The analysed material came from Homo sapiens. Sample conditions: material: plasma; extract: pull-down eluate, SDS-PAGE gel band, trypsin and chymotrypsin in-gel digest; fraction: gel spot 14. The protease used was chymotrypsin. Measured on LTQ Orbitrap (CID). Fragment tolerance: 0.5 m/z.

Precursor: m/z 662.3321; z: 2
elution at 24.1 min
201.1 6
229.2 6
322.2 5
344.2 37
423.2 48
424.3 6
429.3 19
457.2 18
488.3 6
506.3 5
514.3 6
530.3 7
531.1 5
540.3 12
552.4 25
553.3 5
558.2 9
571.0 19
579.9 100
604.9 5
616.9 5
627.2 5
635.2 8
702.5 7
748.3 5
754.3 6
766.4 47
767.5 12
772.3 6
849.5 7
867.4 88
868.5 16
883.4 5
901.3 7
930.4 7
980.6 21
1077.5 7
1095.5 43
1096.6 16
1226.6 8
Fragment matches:
  322.2 y2
  423.2 y3
  552.4 y4
  766.4 y6
  867.4 y7
  980.6 y8
  1095.5 y9
  1226.6 y10
  229.2 b2
  344.2 b3
  457.2 b4
  558.2 b5
  772.3 b7
  901.3 b8
  579.9 b10²⁺
  635.2 y5-H2O
  748.3 y6-H2O
  849.5 y7-H2O
  1077.5 y9-H2O
  604.9 y10-H2O²⁺
  540.3 b5-H2O
  754.3 b7-H2O
  883.4 b8-H2O
  571.0 b10-H2O²⁺
  201.1 a2
  429.3 a4
  530.3 a5
  424.3 y3 iso1
  553.3 y4 iso1
  767.5 y6 iso1
  868.5 y7 iso1
  1096.6 y9 iso1
Proposed sequence: PMDITLTETRF
ID confidence: almost certain, 99%
Could also be: n/a
Molecular formula: C58H94N14O19S
Monoisotopic mass: 1322.6540 Da
Precursor mass error: -3.3 ppm
Matched intensity: 93%
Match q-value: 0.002
Protein's organism: Homo sapiens
Precursor neutral mass: 1322.650 Da
Residues whose order the peaks leave open: L6-T7